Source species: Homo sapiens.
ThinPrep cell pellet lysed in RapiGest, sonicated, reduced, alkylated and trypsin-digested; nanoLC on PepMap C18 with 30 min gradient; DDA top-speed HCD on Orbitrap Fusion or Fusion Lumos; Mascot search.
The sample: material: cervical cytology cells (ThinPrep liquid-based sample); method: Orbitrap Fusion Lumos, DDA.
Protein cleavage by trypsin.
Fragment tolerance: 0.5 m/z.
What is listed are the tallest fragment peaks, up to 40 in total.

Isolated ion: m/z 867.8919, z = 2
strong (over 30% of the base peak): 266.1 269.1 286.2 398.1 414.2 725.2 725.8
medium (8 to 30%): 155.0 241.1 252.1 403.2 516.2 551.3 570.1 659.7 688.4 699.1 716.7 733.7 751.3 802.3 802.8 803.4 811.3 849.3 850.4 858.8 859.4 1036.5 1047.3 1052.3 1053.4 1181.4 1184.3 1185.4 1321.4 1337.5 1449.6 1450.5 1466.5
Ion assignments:
- y3 +PGL, 286.2
- y4 +K, 414.2
- y5 +H, 551.3
- y6 +H, 688.4
- y10, 1036.5
- y13 +GDE, 1337.5
- y14 +E, 1466.5
- y14²⁺, 733.7
- b2 +MH, 269.1
- b3 +E, 398.1
- b5 +GD, 570.1
- b6 +E, 699.1
- b10, 1047.3
- b11 +H, 1184.3
- b12 +H, 1321.4
- b13 +K, 1449.6
- b13²⁺, 725.2
- b2-NH3, 252.1
- a2, 241.1
- y15²⁺ or b15²⁺, 802.3
- parent-H2O²⁺, 858.8
- b11 M+1, 1185.4
- b13 M+1, 1450.5
Leading candidate: MHEGDEGPGHHHKPGL - high
Calculated mass: 1733.7692 Da; Precursor mass error: +0.0 ppm; Matched intensity: 67%; Backbone bonds with an ion: 8 of 15; Species: Homo sapiens; Termini: one end was not made by the enzyme; Order not shown by the fragments: M1-H2, G4-D5, G7-H10, P14-L16